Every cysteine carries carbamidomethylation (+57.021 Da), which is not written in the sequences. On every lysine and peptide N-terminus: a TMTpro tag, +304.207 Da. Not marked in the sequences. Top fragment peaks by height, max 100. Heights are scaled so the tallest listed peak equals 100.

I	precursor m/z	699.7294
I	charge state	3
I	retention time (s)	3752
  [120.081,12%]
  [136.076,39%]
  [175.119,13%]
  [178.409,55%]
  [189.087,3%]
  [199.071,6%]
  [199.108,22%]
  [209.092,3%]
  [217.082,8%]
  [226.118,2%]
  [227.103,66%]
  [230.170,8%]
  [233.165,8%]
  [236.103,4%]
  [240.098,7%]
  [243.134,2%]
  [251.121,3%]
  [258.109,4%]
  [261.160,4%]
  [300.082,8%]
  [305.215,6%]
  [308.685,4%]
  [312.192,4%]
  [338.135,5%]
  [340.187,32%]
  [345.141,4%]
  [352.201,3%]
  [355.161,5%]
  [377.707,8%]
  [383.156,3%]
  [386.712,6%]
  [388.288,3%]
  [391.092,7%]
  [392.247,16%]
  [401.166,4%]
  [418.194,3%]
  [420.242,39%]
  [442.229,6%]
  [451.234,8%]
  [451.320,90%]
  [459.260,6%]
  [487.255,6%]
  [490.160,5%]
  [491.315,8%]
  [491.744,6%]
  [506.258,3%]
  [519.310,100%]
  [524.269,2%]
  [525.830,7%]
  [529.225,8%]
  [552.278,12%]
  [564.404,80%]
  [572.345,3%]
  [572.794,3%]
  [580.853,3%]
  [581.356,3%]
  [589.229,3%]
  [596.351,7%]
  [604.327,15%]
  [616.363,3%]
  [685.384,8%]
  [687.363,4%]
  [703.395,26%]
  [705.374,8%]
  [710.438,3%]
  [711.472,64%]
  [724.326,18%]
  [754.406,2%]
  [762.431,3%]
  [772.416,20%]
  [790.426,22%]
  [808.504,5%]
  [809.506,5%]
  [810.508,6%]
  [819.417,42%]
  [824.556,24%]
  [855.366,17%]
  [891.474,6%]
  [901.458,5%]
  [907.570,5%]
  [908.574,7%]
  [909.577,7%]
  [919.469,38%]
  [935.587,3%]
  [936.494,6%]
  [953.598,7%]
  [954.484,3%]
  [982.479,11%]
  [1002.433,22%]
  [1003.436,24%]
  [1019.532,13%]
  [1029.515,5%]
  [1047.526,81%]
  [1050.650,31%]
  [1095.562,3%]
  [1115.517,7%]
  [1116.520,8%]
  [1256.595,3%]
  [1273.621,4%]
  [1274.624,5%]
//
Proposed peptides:
1. DVPSSEQPELFLK (99%)
Formula: C83[13C]14H155N17[15N]4O29; Mass error: +0.6 ppm; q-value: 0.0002; From protein: Serine/threonine-protein phosphatase 2A 56 kDa regulatory subunit epsilon isoform (PPP2R5E, Q16537); Position in protein: 53-65; Protein's organism: Homo sapiens; Neutral mass: 2096.166 Da
Annotated peaks:
* 120.081 = Imm-F
* 189.087 = int(SE-CO)
* 199.071 = int(SE-H2O)
* 199.108 = int(PE-CO)
* 209.092 = int(PE-H2O)
* 217.082 = int(SE)
* 226.118 = int(QP)
* 227.103 = int(PE)
* 233.165 = int(LF-CO)
* 240.098 = int(EQ-H2O)
* 243.134 = int(EL)
* 258.109 = int(EQ)
* 261.160 = int(LF)
* 305.215 = intact tag
* 340.187 = int(PEL)
* 345.141 = int(SEQ)
* 355.161 = int(EQP)
* 392.247 = a1
* 401.166 = int(PSSE)
* 420.242 = b1
* 451.320 = y1
* 487.255 = int(PELF)
* 491.315 = a2
* 519.310 = b2
* 525.830 = y6++
* 529.225 = int(PSSEQ)
* 564.404 = y2
* 580.853 = y7-H2O++
* 581.356 = y7-H2O++ isotope
* 616.363 = b3
* 685.384 = b4-H2O
* 703.395 = b4
* 711.472 = y3
* 762.431 = a5
* 772.416 = b5-H2O
* 790.426 = b5
* 824.556 = y4
* 891.474 = a6
* 901.458 = b6-H2O
* 919.469 = b6
* 935.587 = y5-H2O
* 953.598 = y5
* 1019.532 = a7
* 1029.515 = b7-H2O
* 1047.526 = b7
* 1050.650 = y6
* 1256.595 = b9-NH3
* 1273.621 = b9
* 1274.624 = b9 isotope

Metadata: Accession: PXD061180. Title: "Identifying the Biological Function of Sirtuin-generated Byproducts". Biological source: Homo sapiens. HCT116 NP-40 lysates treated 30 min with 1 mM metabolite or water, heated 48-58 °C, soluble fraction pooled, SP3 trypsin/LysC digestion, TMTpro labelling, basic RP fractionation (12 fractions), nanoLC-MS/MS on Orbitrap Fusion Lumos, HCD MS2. Sample details: strain: HCT116; material: cell lysate; extract: soluble fraction after 48-58 °C heat gradient; multiplexed treatments: water control, O-acetyl-ADP-ribose, ADP-ribose, nicotinamide, NAD, AMP (1 mM each). enzyme=trypsin. The fragmentation method was HCD, and the measurements were made on Orbitrap Fusion Lumos.